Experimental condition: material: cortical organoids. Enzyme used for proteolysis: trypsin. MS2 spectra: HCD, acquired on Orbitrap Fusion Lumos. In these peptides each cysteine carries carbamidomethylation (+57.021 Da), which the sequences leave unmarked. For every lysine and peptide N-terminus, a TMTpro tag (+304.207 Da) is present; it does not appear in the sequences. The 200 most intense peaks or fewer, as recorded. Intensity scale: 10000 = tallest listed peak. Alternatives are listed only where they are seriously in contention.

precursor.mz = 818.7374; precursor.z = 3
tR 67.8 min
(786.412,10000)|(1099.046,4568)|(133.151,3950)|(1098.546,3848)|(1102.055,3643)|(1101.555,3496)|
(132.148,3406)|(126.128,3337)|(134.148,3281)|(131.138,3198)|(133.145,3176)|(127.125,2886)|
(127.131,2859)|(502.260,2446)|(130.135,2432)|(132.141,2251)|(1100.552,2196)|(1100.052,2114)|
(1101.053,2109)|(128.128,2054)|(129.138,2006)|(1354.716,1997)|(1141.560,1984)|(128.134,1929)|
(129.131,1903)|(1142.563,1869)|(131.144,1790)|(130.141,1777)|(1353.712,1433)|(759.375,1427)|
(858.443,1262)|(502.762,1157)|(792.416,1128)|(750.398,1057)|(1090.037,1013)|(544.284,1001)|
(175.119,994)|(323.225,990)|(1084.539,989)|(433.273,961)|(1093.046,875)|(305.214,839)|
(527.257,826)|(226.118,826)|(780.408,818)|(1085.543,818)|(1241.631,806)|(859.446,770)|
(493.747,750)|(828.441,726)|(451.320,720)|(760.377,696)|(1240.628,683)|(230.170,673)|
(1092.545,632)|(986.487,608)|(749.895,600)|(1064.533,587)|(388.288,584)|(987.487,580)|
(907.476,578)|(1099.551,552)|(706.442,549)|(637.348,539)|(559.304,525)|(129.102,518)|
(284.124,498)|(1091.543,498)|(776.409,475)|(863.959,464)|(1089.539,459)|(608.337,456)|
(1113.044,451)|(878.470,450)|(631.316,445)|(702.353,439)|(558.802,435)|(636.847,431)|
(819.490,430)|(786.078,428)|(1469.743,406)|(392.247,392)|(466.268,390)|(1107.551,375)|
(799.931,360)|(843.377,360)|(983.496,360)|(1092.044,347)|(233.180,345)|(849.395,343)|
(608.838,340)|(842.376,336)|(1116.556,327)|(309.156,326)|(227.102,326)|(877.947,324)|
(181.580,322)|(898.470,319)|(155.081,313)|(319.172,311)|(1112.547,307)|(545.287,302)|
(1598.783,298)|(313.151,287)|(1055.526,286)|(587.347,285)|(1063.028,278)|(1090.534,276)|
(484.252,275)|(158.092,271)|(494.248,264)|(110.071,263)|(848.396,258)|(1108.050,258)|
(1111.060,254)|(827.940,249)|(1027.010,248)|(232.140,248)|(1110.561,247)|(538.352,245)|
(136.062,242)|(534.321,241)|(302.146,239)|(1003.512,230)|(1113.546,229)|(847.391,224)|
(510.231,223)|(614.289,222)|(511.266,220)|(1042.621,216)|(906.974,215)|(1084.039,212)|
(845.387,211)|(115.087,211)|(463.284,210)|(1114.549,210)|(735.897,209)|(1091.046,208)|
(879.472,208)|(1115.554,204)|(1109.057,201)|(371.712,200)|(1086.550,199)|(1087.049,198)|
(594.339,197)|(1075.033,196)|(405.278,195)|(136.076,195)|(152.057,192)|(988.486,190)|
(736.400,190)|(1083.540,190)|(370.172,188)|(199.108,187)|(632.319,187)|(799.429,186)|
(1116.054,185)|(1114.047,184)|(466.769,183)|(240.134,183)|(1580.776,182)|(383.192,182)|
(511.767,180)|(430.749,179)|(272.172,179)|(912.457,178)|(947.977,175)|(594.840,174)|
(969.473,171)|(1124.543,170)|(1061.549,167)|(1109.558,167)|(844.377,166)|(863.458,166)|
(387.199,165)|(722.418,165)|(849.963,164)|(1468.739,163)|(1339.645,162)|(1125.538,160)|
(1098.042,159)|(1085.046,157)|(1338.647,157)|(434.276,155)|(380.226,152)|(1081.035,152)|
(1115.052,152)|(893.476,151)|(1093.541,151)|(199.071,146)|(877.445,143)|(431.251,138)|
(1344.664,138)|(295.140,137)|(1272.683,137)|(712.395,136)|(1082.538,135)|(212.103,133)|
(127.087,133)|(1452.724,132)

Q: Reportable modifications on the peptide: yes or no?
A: Yep: phosphorylation on S4.

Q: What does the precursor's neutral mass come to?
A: 2453.190 Da, calculated as (m/z − 1.00728) × 3.

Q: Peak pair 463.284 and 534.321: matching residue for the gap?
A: The residue mass of alanine (A) is 71.037, which matches the gap of 71.037.

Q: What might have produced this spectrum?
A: SAAS(ph)REDLVGPEVGASPQSGR, 99%

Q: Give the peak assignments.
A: tag reporter (133.151); tag reporter (132.148); tag reporter (126.128); tag reporter (134.148); tag reporter (131.138); tag reporter (133.145); tag reporter (127.125); tag reporter (127.131); b7-H3PO4++ (502.260); tag reporter (130.135); tag reporter (132.141); tag reporter (128.128); tag reporter (129.138); y14 iso1 (1354.716); y12 (1141.560); tag reporter (128.134); tag reporter (129.131); y12 iso1 (1142.563); tag reporter (131.144); tag reporter (130.141); y14 (1353.712); y8 (759.375); y9 (858.443); b7-H3PO4++ iso1 (502.762); b12-H3PO4++ iso1 (750.398); y5 (544.284); y1 (175.119); y11 (1084.539); intact tag (305.214); y5-NH3 (527.257); y11 iso1 (1085.543); y13 iso1 (1241.631); y9 iso1 (859.446); y8 iso1 (760.377); y13 (1240.628); b12-H3PO4++ (749.895); b10-H3PO4++ iso1 (637.348); b8-H3PO4++ iso1 (559.304); int GPE (284.124); b9-H3PO4++ (608.337); y6 (631.316); y7 (702.353); b8-H3PO4++ (558.802); b10-H3PO4++ (636.847); prec-H3PO4+++ (786.078); b1 (392.247); b9-H3PO4++ iso1 (608.838); y3 (319.172); y5 iso1 (545.287); int SPQ (313.151); y1-NH3 (158.092); b14-H3PO4++ (827.940); y2 (232.140); b3 (534.321); y3-NH3 (302.146); b7-H3PO4 (1003.512); y6-NH3 (614.289); b16-H3PO4++ (906.974); b2 (463.284); y11 iso2 (1086.550); int PQSG (370.172); y6 iso1 (632.319); b13-H3PO4++ (799.429); int VGPE (383.192); y10-H2O (969.473); y12-NH3 (1124.543); b15-H3PO4++ (863.458); y15 (1468.739); y12-NH3 iso1 (1125.538); b5-H3PO4++ (380.226); y17++ (877.445); int SPQ-H2O (295.140); b10-H3PO4 (1272.683)

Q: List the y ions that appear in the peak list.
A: y1, y2, y3, y5, y6, y7, y8, y9, y11, y12, y13, y14, y15 and y17.